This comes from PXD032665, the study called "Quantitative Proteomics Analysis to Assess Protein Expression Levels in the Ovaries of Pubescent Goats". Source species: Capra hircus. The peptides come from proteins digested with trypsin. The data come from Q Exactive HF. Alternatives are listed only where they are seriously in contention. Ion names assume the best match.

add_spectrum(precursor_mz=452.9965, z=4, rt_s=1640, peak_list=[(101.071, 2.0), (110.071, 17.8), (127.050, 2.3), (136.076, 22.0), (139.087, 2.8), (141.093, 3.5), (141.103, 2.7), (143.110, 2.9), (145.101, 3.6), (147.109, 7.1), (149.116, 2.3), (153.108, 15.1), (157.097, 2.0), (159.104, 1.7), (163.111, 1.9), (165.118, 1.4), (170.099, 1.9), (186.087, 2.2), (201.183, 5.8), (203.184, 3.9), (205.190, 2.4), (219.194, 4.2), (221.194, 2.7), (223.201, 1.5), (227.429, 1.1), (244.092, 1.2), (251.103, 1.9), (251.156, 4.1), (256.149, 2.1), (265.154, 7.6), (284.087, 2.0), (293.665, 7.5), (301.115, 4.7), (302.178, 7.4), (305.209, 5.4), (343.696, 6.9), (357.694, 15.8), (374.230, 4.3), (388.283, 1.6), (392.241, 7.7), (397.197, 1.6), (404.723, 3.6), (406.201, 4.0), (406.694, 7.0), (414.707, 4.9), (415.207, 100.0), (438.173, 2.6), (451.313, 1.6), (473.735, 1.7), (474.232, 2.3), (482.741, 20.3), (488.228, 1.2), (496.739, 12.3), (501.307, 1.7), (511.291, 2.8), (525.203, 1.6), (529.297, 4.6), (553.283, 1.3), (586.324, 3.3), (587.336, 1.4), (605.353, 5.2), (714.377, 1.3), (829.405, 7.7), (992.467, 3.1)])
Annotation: imm(Q) = 101.071, imm(H) = 110.071, imm(Y) = 136.076, int VG = 157.097, int GQ = 186.087, int QD = 244.092, b2-H2O²⁺ = 256.149, b2²⁺ = 265.154, b3²⁺ = 293.665, int GQD = 301.115, intact tag = 305.209, b4²⁺ = 357.694, b1 = 392.241, b5-H2O²⁺ = 406.201, b5-NH3²⁺ = 406.694, b5²⁺ = 415.207, int HGQD = 438.173, y1 = 451.313, b6-NH3²⁺ = 488.228, b6²⁺ = 496.739, a2 = 501.307, b2-H2O = 511.291, b2 = 529.297, b7²⁺ = 553.283, b3 = 586.324, y3 = 605.353, b4 = 714.377, b5 = 829.405, b6 = 992.467
Best candidate: [iTRAQ8plex]-SHGQDYLVGN[Ammonia-loss]K[iTRAQ8plex] (favoured, 75%)
Observed mass: 1807.957 Da